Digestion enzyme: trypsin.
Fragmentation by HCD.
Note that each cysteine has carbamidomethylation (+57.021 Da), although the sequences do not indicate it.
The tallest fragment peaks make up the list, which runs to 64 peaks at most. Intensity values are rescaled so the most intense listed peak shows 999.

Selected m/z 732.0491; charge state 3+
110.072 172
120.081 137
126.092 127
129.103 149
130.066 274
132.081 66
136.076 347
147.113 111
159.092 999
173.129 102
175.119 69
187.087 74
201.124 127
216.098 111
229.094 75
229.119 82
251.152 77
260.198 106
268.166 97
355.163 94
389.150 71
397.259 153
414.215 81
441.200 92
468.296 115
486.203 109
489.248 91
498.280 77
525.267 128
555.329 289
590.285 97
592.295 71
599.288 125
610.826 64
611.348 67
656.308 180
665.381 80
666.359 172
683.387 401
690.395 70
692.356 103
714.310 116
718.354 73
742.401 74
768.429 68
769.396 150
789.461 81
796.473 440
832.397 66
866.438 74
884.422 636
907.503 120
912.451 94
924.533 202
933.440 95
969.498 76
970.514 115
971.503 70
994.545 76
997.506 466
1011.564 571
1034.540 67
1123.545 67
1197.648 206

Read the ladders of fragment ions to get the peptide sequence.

From precursor m/z 732.0491 and charge 3+, the neutral mass comes to 2193.125 Da.

y fragments, read from the C-terminus, starting with one water and one proton (19.018):
y1 147.113: +128.095 = K
y2 260.198: +113.085 = L/I
y3 397.259: +137.061 = H
y4 468.296: +71.037 = A
y5 555.329: +87.033 = S
y6 683.387: +128.058 = Q
y7 796.473: +113.086 = L/I
y8 924.533: +128.060 = Q
y9 1011.564: +87.031 = S
y10 1197.648: +186.084 = W
Mass difference, last y ion to MH+: 996.48 = a gap that this step does not resolve

Series: b; read from: N-terminus; start: a proton (1.007):
b? 268.166: +267.159 = a gap that this step does not resolve
b? 525.267: +257.101 = a gap that could be A + W, or C(+57.02) + P, or E + Q
b? 656.308: +131.041 = M
b? 769.396: +113.088 = L/I
b? 884.422: +115.026 = D
b? 997.506: +113.084 = L/I

That gives [267.159 Da][257.101 Da]MLDLWSQLQSAHLK; these steps do not settle the rest. Mass does not tell L from I, so L stands for either.

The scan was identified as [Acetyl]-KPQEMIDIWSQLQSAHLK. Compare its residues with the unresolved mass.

The gap of 267.159 is [Acetyl]-KP, calculated 267.158.
The gap of 257.101 is QE, calculated 257.101.
The whole peptide comes to 2193.125 Da, against 2193.125 measured.

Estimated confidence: confident, 99%
Ions assigned: imm(H) (110.072), y1-H2O (129.103), y1 (147.113), imm(W) (159.092), ID-CO internal (201.124), SQ internal (216.098), ID internal (229.119), HL internal (251.152), y2 (260.198), b2 (268.166), PQE internal (355.163), QEM internal (389.150), y3 (397.259), y4 (468.296), PQEM internal (486.203), b4 (525.267), y5 (555.329), b9++ (592.295), PQEMI internal (599.288), b5 (656.308), y6-H2O (665.381), y6-NH3 (666.359), y6 (683.387), b6 (769.396), y7 (796.473), b7 (884.422), y8-NH3 (907.503), y8 (924.533), y9-NH3 (994.545), b8 (997.506), y9 (1011.564), y10 (1197.648)